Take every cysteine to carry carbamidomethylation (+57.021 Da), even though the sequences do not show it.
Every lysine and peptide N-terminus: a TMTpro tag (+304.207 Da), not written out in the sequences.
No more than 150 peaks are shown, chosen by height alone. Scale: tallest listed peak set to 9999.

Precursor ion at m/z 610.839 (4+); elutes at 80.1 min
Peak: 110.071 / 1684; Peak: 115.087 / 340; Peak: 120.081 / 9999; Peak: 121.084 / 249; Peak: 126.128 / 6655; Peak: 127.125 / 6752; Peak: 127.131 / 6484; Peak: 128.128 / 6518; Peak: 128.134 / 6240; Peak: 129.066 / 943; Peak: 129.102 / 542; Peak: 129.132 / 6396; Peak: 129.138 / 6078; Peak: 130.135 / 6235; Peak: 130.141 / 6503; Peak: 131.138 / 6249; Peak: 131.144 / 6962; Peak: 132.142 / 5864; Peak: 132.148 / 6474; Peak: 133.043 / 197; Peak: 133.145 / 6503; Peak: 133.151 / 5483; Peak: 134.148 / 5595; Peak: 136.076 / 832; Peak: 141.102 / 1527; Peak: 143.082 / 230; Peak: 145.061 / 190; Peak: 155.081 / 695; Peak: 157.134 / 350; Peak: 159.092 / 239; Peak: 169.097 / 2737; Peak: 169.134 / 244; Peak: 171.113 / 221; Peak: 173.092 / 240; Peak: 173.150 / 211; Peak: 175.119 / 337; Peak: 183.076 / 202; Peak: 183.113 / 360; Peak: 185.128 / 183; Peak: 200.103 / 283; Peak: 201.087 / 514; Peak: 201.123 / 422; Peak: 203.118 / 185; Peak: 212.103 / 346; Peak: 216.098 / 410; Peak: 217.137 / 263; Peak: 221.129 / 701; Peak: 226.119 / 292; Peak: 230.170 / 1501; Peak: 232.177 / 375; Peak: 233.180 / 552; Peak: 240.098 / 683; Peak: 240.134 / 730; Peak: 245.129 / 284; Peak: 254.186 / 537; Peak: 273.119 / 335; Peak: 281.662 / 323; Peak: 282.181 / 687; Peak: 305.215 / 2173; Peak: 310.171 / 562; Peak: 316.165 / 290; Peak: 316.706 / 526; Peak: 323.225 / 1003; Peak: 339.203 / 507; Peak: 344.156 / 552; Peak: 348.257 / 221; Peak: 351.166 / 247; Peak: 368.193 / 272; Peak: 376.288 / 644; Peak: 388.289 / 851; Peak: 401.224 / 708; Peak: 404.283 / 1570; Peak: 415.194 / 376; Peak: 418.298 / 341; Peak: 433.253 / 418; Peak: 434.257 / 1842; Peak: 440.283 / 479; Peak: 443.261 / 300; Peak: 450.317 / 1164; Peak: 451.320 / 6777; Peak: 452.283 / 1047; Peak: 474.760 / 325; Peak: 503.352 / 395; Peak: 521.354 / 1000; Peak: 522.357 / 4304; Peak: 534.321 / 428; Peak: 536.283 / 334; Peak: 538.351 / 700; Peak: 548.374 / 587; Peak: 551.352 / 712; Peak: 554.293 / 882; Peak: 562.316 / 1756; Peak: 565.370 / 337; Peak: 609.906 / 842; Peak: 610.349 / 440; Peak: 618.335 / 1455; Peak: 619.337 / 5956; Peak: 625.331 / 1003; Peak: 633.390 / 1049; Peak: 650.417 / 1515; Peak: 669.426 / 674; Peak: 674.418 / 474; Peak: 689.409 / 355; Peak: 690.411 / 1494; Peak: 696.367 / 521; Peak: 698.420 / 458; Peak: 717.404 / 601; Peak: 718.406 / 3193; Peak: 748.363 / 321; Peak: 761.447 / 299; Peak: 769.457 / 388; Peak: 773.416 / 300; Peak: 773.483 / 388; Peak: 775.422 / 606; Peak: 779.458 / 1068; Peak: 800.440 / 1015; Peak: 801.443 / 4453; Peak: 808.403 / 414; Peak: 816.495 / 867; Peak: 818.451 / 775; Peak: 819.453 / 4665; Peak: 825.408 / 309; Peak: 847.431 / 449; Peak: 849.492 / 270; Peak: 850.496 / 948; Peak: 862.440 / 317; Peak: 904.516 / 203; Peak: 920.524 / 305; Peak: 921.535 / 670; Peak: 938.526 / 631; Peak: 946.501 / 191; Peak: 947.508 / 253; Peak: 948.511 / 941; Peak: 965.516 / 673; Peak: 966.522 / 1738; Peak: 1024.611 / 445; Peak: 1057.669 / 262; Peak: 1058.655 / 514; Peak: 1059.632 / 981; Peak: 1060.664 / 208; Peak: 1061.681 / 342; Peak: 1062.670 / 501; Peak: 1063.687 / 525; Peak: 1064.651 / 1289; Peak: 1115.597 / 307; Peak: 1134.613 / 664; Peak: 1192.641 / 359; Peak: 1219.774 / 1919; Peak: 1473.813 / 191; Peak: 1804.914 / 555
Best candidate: EQGVTFPAIGSQAAEQAK [99%]
Calculated monoisotopic mass: 2439.3255 Da; Explained intensity: 77%; Cleavages seen: 13 of 17; Protein match: RCG55706 (Stam, A0A0G2K9W6); Precursor neutral mass: 2439.327 Da
Annotation:
120.08: Imm-F
131.14: reporter ion
451.32: y1
127.13: reporter ion
126.13: reporter ion
128.13: reporter ion
130.14: reporter ion
133.15: reporter ion
127.13: reporter ion
132.15: reporter ion
129.13: reporter ion
131.14: reporter ion
128.13: reporter ion
130.14: reporter ion
129.14: reporter ion
619.34: b3
132.14: reporter ion
134.15: reporter ion
133.15: reporter ion
819.45: b5
801.44: b5-H2O
522.36: y2
718.41: b4
169.10: internal-PA
305.22: intact tag
434.26: b1
562.32: b2
966.52: b6
141.10: internal-PA-CO
650.42: y3
690.41: a4
779.46: y4
633.39: y3-NH3
850.50: y5
948.51: b6-H2O
554.29: internal-PAIGSQ
282.18: internal-PAI
921.54: y6
1134.61: b8
938.53: a6
344.16: internal-GSQA
201.09: internal-AE
339.20: internal-PAIG
534.32: a2
201.12: internal-VT
216.10: internal-SQ
183.11: internal-VT-H2O
157.13: internal-AI-CO
115.09: internal-AA-CO
273.12: internal-GSQ
761.45: y4-H2O
316.17: internal-FPA
245.13: internal-FP
200.10: internal-QA
121.08: Imm-F+i
173.09: internal-AE-CO
143.08: internal-AA
171.11: internal-IG
183.08: internal-AE-H2O
145.06: internal-GS
185.13: internal-AI

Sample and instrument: The sample analysed here came from Rattus norvegicus. Sample conditions: material: hippocampus; time: young adult (8 weeks old at start); tmt mix: ethanol gavage and water gavage rats; fraction: 1. The digest was prepared with trypsin. Mass spectrometer: Q Exactive HF.